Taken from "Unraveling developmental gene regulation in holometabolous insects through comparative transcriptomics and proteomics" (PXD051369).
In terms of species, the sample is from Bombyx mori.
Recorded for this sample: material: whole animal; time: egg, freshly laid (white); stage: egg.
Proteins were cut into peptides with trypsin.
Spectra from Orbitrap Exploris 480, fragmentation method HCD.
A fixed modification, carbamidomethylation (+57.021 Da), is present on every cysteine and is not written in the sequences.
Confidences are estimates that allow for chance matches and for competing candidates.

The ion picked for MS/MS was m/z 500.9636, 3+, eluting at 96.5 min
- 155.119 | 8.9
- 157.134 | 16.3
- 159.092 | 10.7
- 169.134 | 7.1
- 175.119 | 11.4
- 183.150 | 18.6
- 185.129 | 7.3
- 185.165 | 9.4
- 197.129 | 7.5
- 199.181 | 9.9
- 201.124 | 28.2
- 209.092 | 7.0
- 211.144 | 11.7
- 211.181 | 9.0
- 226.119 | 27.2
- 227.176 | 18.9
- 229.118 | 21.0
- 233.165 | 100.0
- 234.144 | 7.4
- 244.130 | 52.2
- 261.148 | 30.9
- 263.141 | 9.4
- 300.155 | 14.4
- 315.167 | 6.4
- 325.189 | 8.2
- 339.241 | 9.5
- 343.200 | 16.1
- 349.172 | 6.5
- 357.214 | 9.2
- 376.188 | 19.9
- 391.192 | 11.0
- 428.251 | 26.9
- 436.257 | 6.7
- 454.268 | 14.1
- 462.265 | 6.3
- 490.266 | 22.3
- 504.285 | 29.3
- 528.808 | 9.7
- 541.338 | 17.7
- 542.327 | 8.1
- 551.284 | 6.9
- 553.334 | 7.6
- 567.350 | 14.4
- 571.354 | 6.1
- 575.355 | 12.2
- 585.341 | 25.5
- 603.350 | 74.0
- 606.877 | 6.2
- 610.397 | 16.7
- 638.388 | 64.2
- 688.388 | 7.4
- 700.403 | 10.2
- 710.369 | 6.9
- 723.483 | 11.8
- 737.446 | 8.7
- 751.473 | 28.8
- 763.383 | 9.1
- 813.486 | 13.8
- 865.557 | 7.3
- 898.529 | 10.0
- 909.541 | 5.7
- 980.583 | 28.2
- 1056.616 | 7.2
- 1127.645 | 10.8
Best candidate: LFDKVPIKDLALE (prob. 0.90)
Chemical formula: C71H117N15O20
Matched intensity: 58%
Cleavages seen: 8 of 12
Protein's organism: Bombyx mori
Measured neutral mass: 1499.869 Da
Ion assignments:
| m/z | ion |
|---|---|
| 233.165 | a2+ |
| 244.130 | b4-NH3++ |
| 261.148 | y2+ |
| 300.155 | int(DLA) |
| 339.241 | int(PIK) |
| 343.200 | int(DKV) |
| 357.214 | int(IKD) |
| 376.188 | b3+ |
| 428.251 | int(KDLA) |
| 454.268 | int(PIKD) |
| 490.266 | int(FDKV) |
| 504.285 | b4+ |
| 528.808 | b9++ |
| 567.350 | int(PIKDL) |
| 575.355 | a5+ |
| 585.341 | b10++ |
| 603.350 | b5+ |
| 638.388 | int(PIKDLA) |
| 688.388 | y6+ |
| 700.403 | b6+ |
| 813.486 | b7+ |
| 898.529 | y8+ |
| 980.583 | y9-NH3+ |
| 1056.616 | b9+ |